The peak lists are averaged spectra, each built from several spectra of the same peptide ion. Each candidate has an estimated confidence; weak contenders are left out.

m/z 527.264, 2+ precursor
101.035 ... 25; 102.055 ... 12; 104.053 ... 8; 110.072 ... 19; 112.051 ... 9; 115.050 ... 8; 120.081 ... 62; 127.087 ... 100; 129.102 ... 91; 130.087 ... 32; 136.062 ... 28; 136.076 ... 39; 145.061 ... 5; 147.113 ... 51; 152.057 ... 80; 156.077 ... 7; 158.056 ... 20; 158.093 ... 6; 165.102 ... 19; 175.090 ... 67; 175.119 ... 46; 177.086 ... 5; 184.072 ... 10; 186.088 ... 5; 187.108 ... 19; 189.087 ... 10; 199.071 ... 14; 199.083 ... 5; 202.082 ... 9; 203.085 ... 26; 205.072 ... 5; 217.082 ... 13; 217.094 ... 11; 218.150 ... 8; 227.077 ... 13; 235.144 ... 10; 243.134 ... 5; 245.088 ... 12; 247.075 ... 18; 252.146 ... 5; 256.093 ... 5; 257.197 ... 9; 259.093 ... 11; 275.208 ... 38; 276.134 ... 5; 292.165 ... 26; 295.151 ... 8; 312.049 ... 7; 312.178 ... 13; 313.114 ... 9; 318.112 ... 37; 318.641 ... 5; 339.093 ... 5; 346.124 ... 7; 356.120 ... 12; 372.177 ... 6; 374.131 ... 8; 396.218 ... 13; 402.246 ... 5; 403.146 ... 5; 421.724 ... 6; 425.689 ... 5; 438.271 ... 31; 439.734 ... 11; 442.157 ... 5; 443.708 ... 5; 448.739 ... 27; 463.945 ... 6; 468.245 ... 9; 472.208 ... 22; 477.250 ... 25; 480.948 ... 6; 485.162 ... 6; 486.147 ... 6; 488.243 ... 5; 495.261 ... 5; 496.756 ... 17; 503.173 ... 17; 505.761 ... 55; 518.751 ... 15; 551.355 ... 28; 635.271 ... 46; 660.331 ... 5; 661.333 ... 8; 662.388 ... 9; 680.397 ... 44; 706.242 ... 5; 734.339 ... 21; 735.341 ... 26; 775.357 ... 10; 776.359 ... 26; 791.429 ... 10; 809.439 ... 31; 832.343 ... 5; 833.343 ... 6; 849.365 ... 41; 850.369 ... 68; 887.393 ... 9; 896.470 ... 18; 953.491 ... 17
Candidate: [Carbamyl]-GGSEELYKK
ID confidence: secure
Modifications: carbamylation on the N-terminus
Protein match: Serine hydroxymethyltransferase (glyA, P0A825)
Organism: Escherichia coli
Order not shown by the fragments: none
Fragment assignments: 101.035 b1+ | 102.055 imm E | 129.102 y1-H2O+ | 130.087 y1-NH3+ | 136.076 imm Y | 147.113 y1+ | 158.056 b2+ | 217.094 a3+ | 227.077 b3-H2O+ | 245.088 b3+ | 257.197 y2-H2O+ | 275.208 y2+ | 346.124 int. SEE | 356.120 b4-H2O+ | 372.177 int. EEL | 374.131 b4+ | 396.218 y6-H2O++ | 403.146 int. GSEE | 438.271 y3+ | 439.734 y7-H2O++ | 448.739 y7++ | 468.245 y8-H2O++ | 477.250 y8++ | 485.162 b5-H2O+ | 503.173 b5+ | 518.751 p-NH3++ | 551.355 y4+ | 662.388 y5-H2O+ | 680.397 y5+ | 791.429 y6-H2O+ | 809.439 y6+ | 896.470 y7+ | 953.491 y8+

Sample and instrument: Species sampled: Escherichia coli. Fragmented using HCD.